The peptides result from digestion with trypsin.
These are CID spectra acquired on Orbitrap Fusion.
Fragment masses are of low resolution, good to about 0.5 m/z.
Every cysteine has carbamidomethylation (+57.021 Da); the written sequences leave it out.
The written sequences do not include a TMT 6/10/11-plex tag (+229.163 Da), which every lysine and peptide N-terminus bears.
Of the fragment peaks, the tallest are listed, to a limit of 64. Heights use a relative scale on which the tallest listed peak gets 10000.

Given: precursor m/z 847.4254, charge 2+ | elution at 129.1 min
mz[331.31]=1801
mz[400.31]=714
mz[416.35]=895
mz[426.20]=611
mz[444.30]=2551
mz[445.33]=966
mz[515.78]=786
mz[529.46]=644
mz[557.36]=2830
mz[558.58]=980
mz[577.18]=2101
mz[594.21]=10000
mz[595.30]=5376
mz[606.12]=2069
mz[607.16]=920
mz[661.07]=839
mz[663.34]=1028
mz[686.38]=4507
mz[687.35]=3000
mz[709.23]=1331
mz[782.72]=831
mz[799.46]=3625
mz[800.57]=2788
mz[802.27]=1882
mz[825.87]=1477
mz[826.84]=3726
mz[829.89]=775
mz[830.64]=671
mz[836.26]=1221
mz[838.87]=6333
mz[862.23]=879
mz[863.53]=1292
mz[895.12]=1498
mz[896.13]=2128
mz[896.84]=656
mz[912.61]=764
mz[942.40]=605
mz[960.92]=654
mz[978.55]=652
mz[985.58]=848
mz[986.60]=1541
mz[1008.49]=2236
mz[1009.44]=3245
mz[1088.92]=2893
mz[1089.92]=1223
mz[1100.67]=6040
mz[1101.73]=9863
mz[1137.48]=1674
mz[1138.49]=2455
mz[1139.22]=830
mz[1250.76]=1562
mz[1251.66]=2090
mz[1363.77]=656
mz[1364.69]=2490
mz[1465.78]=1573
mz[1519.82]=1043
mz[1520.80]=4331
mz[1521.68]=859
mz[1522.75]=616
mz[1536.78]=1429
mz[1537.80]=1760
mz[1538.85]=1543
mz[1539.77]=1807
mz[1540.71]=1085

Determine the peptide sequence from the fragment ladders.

With a charge of 2+, the precursor at m/z 847.4254 amounts to 1692.836 Da as a neutral molecule.

Start at 19.018 (water plus a proton) and follow the y series from the C-terminus:
y 594.21: +575.19 = a gap, not read here
y 709.23: +115.02 = D
y 1008.49: +299.26 = a gap that could be L/I + W
y 1137.48: +128.99 = E
y 1363.77: +226.29 = a gap that could be E + P, or L/I + L/I
Last y -> MH+ (whole peptide): 330.07 = T with the terminal +229.16

b series read N-terminus first; origin at a proton (1.007):
b1 331.31: +330.30 = T with the terminal +229.16
b2 444.30: +112.99 = L/I
b3 557.36: +113.06 = L/I
b4 686.38: +129.02 = E
b5 799.46: +113.08 = L/I
b6 985.58: +186.12 = W
b7 1100.67: +115.09 = D
b 1519.82: +419.15 = a gap, not read here
MH+ - H2O - last b ion: 156.01 = R

That gives TLLELWD(419.15 Da)R; these steps do not settle the rest. L = Leu or Ile.

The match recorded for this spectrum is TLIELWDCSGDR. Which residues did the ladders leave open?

- C(+57.02)SGD: calculated 419.111, observed 419.15
The peptide's calculated mass is 1692.834 Da.

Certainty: 99%
Assigned peaks:
331.31: b1
416.35: a2
426.20: b2-H2O
444.30: b2
445.33: b2 13C
529.46: a3
557.36: b3
577.18: y5-NH3
594.21: y5
686.38: b4
709.23: y6
799.46: b5
838.87: parent-H2O(2+)
985.58: b6
1008.49: y8
1100.67: b7
1137.48: y9
1363.77: y11
1519.82: b11